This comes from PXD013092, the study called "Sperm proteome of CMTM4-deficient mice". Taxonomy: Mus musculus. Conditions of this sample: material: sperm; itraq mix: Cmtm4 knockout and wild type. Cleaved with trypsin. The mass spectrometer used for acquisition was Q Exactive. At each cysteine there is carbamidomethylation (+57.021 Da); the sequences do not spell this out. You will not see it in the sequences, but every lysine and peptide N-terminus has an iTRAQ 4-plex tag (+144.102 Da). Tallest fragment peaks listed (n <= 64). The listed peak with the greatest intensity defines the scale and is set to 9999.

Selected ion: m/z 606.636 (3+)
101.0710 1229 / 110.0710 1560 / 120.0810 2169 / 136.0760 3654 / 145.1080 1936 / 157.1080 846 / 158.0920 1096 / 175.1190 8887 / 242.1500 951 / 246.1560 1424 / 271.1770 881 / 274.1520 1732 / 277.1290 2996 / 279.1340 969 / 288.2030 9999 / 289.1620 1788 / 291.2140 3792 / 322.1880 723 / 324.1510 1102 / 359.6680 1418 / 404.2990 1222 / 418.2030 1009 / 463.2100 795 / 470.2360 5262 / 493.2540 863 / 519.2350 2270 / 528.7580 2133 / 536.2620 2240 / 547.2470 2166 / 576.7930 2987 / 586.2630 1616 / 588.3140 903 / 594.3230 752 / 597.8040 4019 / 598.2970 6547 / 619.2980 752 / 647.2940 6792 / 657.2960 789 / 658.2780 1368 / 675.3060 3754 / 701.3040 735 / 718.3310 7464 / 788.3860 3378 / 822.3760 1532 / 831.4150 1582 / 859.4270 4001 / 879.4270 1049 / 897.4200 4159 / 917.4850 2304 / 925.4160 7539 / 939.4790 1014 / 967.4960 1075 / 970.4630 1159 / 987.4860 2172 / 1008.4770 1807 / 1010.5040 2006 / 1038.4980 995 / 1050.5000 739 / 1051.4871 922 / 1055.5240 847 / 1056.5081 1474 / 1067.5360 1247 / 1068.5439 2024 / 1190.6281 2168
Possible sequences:
* EMNQALQALQEENR (99%)
Molecular formula: C71[13C]3H124N23[15N]O27S; Calculated mass: 1816.8859 Da; Intensity explained: 39%; Bonds covered: 12 of 13; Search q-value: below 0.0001; Organism: Mus musculus; Observed mass: 1816.886 Da; Residues whose order the peaks leave open: M2-N3
Fragment annotation:
101.0710 1229 <imm Q> / 110.0710 1560 <unassigned> / 120.0810 2169 <unassigned> / 136.0760 3654 <unassigned> / 145.1080 1936 <tag ion> / 157.1080 846 <y1-H2O+> / 158.0920 1096 <y1-NH3+> / 175.1190 8887 <y1+> / 242.1500 951 <unassigned> / 246.1560 1424 <a1+> / 271.1770 881 <unassigned> / 274.1520 1732 <b1+> / 277.1290 2996 <unassigned> / 279.1340 969 <unassigned> / 288.2030 9999 <unassigned> / 289.1620 1788 <y2+> / 291.2140 3792 <unassigned> / 322.1880 723 <unassigned> / 324.1510 1102 <unassigned> / 359.6680 1418 <unassigned> / 404.2990 1222 <unassigned> / 418.2030 1009 <y3+> / 463.2100 795 <unassigned> / 470.2360 5262 <unassigned> / 493.2540 863 <unassigned> / 519.2350 2270 <b3+> / 528.7580 2133 <unassigned> / 536.2620 2240 <unassigned> / 547.2470 2166 <y4+> / 576.7930 2987 <unassigned> / 586.2630 1616 <unassigned> / 588.3140 903 <unassigned> / 594.3230 752 <unassigned> / 597.8040 4019 <unassigned> / 598.2970 6547 <unassigned> / 619.2980 752 <a4+> / 647.2940 6792 <b4+> / 657.2960 789 <y5-H2O+> / 658.2780 1368 <y5-NH3+> / 675.3060 3754 <y5+> / 701.3040 735 <b5-NH3+> / 718.3310 7464 <b5+> / 788.3860 3378 <y6+> / 822.3760 1532 <unassigned> / 831.4150 1582 <b6+> / 859.4270 4001 <y7+> / 879.4270 1049 <unassigned> / 897.4200 4159 <unassigned> / 917.4850 2304 <unassigned> / 925.4160 7539 <unassigned> / 939.4790 1014 <unassigned> / 967.4960 1075 <unassigned> / 970.4630 1159 <y8-NH3+> / 987.4860 2172 <y8+> / 1008.4770 1807 <unassigned> / 1010.5040 2006 <unassigned> / 1038.4980 995 <unassigned> / 1050.5000 739 <unassigned> / 1051.4871 922 <unassigned> / 1055.5240 847 <unassigned> / 1056.5081 1474 <unassigned> / 1067.5360 1247 <unassigned> / 1068.5439 2024 <unassigned> / 1190.6281 2168 <unassigned>